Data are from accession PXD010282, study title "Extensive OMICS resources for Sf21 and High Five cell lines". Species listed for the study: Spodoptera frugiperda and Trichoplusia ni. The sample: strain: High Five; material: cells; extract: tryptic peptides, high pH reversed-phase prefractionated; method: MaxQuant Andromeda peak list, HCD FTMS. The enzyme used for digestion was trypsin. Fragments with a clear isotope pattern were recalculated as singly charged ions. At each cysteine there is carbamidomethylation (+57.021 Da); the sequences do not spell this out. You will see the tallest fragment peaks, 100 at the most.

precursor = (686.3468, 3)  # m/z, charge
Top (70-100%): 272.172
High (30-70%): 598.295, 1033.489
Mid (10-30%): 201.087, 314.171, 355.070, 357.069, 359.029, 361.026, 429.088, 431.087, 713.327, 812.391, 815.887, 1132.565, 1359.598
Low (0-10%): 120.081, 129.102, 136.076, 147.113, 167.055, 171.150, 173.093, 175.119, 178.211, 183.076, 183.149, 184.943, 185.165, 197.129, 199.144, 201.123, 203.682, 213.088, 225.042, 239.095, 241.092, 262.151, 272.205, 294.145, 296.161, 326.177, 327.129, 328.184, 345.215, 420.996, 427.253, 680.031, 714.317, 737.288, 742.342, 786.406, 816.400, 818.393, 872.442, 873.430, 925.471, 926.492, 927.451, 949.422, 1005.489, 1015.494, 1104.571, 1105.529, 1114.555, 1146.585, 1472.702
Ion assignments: y1 175.119, y2 272.172, y5 598.295, y6 713.327, y7 812.391, y8 925.471, y16^2 815.887, y17^2 872.442, b2 201.087, b3 314.171, b4 427.253, b11 1033.489, b12 1132.565, b2-18 183.076, b3-18 296.161, b8-18 816.400, b11-18 1015.494, b12-18 1114.555, a2 173.093, a12 1104.571, DP internal 213.088, DPN internal 327.129
Top candidate: EALLGEAQAGAVIVDPNDPR with a sodium ion in place of a proton (+21.982 Da); the site is not settled
Posterior probability: 90%